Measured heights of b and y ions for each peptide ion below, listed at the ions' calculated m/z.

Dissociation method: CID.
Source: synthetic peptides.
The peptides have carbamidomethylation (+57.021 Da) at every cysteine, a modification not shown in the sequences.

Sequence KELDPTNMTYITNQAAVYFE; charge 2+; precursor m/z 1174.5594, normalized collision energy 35
371.229 = 18 (b3)
458.192 = 128 (y3)
486.256 = 166 (b4)
557.261 = 65 (y4)
583.309 = 7 (b5)
597.279 = 5 (b10^2+)
628.298 = 46 (y5)
684.356 = 33 (b6)
699.335 = 45 (y6)
704.345 = 13 (b12^2+)
761.366 = 11 (b13^2+)
798.399 = 64 (b7)
825.396 = 29 (b14^2+)
827.393 = 56 (y7)
860.914 = 38 (b15^2+)
896.433 = 223 (b16^2+)
929.440 = 184 (b8)
941.436 = 60 (y8)
945.967 = 804 (b17^2+)
1027.499 = 999 (b18^2+)
1030.487 = 210 (b9)
1042.484 = 186 (y9)
1101.033 = 651 (b19^2+)
1155.568 = 114 (y10)
1193.551 = 286 (b10)
1306.635 = 590 (b11)
1318.631 = 75 (y11)
1407.682 = 154 (b12)
1419.679 = 34 (y12)
1521.725 = 90 (b13)
1550.720 = 17 (y13)
1649.784 = 103 (b14)
1664.762 = 14 (y14)
1720.821 = 130 (b15)
1765.810 = 1 (y15)
1791.858 = 169 (b16)
1862.863 = 81 (y16)
1890.927 = 319 (b17)
1977.890 = 13 (y17)

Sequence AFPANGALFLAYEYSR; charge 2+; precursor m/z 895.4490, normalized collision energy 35
262.151 = 22 (y2)
316.166 = 19 (b3)
387.203 = 30 (b4)
425.214 = 175 (y3)
501.246 = 46 (b5)
524.759 = 82 (y8^2+)
554.257 = 339 (y4)
558.267 = 36 (b6)
581.301 = 8 (y9^2+)
616.819 = 5 (y10^2+)
629.304 = 74 (b7)
645.330 = 5 (y11^2+)
702.351 = 15 (y12^2+)
717.320 = 699 (y5)
742.388 = 197 (b8)
788.357 = 999 (y6)
859.930 = 50 (y15^2+)
889.457 = 1 (b9)
901.441 = 500 (y7)
1002.541 = 223 (b10)
1048.510 = 923 (y8)
1073.578 = 247 (b11)
1161.594 = 523 (y9)
1232.631 = 137 (y10)
1236.641 = 129 (b12)
1289.652 = 267 (y11)
1365.684 = 72 (b13)
1403.695 = 203 (y12)
1474.733 = 42 (y13)
1528.747 = 37 (b14)
1571.785 = 122 (y14)
1615.779 = 24 (b15)